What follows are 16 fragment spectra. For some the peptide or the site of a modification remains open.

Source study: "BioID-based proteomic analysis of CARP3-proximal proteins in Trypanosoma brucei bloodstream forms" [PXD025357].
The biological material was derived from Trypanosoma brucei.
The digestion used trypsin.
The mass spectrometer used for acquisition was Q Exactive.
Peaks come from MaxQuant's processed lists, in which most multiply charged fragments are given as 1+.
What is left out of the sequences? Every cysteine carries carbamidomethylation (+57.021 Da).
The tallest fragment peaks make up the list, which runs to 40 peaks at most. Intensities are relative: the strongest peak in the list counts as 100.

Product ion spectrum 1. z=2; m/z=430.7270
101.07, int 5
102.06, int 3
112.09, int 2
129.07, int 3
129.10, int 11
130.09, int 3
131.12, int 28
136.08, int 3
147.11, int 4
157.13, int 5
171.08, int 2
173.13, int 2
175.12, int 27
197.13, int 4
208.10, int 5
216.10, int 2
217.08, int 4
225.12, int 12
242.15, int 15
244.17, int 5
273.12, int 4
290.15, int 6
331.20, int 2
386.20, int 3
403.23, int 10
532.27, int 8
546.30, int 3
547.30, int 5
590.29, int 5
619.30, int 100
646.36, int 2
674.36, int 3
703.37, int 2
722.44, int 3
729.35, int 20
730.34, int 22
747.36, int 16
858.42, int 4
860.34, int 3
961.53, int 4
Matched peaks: y1 175.12, y2 290.15, y3 403.23, y4 532.27, y5 619.30, y6 747.36, b2 242.15, y2-NH3 273.12, y3-NH3 386.20, y6-H2O 729.35, y6-NH3 730.34, b2-NH3 225.12, internal-QS 216.10, internal-SE 217.08, imm Q 101.07, imm E 102.06, imm R-NH3 112.09
Candidate: LQSEIDR, 85%; alternatively LQSELDR, 15%

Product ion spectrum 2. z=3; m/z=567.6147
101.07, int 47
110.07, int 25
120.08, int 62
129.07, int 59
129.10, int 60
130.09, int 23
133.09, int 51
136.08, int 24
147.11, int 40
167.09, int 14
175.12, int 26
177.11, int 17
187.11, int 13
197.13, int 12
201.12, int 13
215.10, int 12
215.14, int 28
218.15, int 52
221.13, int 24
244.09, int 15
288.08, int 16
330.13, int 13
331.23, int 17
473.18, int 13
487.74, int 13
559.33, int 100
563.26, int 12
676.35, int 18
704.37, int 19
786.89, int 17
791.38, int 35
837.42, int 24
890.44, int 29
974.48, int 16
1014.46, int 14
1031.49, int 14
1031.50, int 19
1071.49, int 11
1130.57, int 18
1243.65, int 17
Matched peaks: no assignments
Candidate: none found

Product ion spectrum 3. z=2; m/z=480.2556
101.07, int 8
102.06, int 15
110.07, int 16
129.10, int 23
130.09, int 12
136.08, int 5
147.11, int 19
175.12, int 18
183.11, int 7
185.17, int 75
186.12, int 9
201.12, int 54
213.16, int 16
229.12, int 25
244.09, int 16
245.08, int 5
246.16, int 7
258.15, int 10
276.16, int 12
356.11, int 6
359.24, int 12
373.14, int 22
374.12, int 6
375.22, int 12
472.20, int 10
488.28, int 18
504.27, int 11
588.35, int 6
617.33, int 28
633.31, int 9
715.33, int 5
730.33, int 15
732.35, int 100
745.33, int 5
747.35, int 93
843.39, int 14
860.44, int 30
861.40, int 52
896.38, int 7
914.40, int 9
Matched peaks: y1 147.11, y2 276.16, y3 375.22, y4 504.27, y5 633.31, y6 747.35, y7 860.44, b2 213.16, y1-H2O 129.10, y1-NH3 130.09, y2-H2O 258.15, y6-NH3 730.33, a2 185.17, internal-NEE 373.14, internal-NEEV 472.20, imm E 102.06
Candidate: VLNEEVEK, 99%

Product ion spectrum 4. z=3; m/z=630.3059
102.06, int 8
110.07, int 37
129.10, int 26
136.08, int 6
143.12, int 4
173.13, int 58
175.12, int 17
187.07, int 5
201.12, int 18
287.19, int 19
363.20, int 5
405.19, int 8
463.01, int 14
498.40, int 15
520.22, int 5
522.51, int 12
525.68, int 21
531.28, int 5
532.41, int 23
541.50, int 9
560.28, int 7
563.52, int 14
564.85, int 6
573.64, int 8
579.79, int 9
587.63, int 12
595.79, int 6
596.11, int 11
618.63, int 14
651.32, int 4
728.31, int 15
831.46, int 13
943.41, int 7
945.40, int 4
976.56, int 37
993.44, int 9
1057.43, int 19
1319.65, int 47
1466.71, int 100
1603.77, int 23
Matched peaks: no assignments
Candidate: unidentified

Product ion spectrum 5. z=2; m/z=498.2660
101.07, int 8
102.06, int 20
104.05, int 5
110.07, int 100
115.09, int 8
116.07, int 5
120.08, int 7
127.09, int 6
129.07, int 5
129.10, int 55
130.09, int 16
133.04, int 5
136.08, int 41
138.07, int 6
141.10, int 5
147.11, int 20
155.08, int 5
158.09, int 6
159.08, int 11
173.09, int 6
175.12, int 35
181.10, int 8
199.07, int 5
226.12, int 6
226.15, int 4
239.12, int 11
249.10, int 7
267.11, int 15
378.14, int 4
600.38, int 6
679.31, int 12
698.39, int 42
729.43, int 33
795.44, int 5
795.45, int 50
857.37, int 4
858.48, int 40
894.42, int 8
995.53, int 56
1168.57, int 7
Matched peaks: y1 175.12, y5 600.38, y6 729.43, y7 858.48, b2 267.11, y1-NH3 158.09, b2-H2O 249.10, b3-H2O 378.14, a2 239.12, precursor 995.53, imm Q 101.07, imm E 102.06, imm H 110.07
Candidate: HEEQAIIR, 85%; alternatively another sequence or form, 15%

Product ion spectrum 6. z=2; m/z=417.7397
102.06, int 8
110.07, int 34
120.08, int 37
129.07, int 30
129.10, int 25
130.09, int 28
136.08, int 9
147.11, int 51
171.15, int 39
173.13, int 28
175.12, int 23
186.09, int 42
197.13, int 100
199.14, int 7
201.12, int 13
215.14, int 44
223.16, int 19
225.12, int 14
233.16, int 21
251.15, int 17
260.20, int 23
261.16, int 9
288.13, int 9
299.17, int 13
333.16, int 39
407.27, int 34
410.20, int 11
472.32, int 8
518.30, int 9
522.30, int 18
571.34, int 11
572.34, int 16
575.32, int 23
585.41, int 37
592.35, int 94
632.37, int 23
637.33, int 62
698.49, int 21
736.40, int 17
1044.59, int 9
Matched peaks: y1 147.11, y2 260.20, y3 407.27, y5 592.35, y1-H2O 129.10, y1-NH3 130.09, y4-NH3 518.30, y5-NH3 575.32, b2-H2O 225.12, b4-H2O 410.20, a1 102.06, a2 215.14, internal-IGQ 299.17, internal-GQF 333.16, imm F 120.08
Candidate: EIGQFIK, 80%; alternatively another sequence or form, 20%

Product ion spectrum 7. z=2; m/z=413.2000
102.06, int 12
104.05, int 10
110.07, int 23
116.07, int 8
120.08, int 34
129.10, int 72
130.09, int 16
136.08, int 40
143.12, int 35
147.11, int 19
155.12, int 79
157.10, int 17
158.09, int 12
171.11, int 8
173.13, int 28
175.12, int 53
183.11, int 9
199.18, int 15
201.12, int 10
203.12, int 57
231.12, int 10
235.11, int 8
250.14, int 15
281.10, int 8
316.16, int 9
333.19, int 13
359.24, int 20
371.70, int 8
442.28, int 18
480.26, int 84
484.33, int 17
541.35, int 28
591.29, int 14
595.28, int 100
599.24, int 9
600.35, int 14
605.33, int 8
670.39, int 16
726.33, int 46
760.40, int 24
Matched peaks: y1 175.12, y3 333.19, y4 480.26, y5 595.28, y6 726.33, b2 231.12, y1-NH3 158.09, y3-NH3 316.16, a2 203.12, imm M 104.05, imm F 120.08
Candidate: VMDFGTR, 95%

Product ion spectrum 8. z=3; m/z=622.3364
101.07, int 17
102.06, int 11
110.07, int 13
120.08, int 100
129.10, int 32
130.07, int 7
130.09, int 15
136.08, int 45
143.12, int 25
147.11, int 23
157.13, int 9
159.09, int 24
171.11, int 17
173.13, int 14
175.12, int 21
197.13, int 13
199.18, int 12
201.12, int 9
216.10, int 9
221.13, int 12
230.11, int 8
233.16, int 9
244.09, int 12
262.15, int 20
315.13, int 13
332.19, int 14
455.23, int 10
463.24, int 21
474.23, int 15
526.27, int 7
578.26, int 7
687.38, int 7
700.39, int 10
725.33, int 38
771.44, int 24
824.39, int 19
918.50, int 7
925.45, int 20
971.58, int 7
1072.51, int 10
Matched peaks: no assignments
Candidate: no peptide assigned

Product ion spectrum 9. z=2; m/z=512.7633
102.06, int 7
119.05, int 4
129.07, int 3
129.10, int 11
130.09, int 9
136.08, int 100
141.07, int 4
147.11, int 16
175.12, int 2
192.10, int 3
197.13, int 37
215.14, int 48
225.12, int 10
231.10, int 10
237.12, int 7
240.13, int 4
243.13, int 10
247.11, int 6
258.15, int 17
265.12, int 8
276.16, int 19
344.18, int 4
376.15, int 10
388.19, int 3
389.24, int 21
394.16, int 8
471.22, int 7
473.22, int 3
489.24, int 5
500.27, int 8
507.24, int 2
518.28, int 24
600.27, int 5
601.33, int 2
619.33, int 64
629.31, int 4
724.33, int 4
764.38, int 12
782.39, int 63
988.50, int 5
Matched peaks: y1 147.11, y2 276.16, y3 389.24, y4 518.28, y5 619.33, y6 782.39, b2 243.13, b4 507.24, y1-H2O 129.10, y1-NH3 130.09, y2-H2O 258.15, y4-H2O 500.27, y6-H2O 764.38, b2-H2O 225.12, b3-H2O 388.19, b4-H2O 489.24, a1 102.06, a2 215.14, internal-TE 231.10, internal-YT-CO 237.12, internal-YT-H2O 247.11, internal-YT 265.12, internal-TEI 344.18, internal-YTE-H2O 376.15, internal-YTE 394.16, internal-TEIE 473.22, imm Y 136.08
Candidate: ELYTEIEK, 99%

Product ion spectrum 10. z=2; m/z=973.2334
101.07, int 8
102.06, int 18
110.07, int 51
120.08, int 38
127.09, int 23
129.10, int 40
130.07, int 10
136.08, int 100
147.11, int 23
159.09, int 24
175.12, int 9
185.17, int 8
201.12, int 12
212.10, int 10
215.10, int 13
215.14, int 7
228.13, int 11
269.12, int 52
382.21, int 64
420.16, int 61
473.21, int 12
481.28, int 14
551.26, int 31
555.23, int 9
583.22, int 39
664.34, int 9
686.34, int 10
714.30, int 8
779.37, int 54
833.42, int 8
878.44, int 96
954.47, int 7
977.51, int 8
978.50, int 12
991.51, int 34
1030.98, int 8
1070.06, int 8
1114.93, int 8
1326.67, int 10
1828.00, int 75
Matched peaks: no assignments
Candidate: unknown

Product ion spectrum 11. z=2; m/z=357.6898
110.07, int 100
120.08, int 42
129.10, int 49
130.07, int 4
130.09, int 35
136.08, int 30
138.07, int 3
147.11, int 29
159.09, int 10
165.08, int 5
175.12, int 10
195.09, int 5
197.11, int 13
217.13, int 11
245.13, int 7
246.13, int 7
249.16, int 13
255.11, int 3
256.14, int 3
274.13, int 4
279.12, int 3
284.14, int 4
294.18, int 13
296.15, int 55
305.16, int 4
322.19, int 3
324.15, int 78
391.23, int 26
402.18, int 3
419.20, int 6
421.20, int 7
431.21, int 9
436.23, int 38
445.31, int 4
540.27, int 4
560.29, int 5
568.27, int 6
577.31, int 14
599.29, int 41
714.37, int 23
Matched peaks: no assignments
Candidate: unknown

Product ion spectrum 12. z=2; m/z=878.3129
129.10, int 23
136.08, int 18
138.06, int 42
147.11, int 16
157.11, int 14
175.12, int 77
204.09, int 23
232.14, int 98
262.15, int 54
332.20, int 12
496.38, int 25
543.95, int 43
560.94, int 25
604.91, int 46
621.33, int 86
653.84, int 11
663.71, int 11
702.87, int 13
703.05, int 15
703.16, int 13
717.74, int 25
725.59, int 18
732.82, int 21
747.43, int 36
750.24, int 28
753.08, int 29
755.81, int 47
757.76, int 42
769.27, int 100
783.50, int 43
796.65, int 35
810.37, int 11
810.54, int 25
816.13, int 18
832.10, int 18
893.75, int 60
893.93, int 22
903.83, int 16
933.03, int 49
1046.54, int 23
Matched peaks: no assignments
Candidate: unidentified

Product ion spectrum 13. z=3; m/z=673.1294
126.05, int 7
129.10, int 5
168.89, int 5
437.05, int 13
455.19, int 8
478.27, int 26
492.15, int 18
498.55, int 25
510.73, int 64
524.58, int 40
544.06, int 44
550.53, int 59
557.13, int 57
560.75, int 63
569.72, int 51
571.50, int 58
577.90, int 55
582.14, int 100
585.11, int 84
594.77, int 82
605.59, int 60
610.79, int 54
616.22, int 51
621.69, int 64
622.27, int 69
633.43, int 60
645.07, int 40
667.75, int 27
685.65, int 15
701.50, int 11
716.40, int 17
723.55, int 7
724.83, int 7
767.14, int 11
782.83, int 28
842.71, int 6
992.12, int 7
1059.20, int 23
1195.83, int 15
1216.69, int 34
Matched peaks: no assignments
Candidate: unknown

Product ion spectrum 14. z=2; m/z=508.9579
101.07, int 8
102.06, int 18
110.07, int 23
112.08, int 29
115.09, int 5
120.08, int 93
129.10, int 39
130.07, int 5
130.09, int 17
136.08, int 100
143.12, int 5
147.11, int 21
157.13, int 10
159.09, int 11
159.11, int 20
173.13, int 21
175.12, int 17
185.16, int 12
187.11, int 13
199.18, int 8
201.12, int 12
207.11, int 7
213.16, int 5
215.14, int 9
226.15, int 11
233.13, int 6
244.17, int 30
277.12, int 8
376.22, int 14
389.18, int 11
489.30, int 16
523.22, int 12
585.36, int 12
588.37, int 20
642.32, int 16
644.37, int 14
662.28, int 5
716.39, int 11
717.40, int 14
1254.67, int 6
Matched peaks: no assignments
Candidate: unassigned

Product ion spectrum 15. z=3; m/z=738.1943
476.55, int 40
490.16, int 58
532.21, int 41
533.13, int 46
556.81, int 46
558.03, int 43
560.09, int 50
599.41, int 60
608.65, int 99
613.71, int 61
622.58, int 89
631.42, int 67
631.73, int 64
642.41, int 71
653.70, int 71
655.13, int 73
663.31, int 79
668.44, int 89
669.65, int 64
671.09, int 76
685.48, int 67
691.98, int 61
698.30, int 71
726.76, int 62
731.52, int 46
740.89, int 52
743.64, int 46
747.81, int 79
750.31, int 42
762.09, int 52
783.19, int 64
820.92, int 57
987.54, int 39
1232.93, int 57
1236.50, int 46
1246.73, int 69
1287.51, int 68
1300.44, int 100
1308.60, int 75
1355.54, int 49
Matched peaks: no assignments
Candidate: unassigned

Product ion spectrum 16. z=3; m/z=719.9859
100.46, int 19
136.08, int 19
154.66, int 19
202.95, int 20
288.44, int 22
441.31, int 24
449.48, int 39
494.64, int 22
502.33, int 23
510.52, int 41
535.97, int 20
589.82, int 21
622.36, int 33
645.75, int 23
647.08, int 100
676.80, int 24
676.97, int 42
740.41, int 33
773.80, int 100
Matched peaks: no assignments
Candidate: unassigned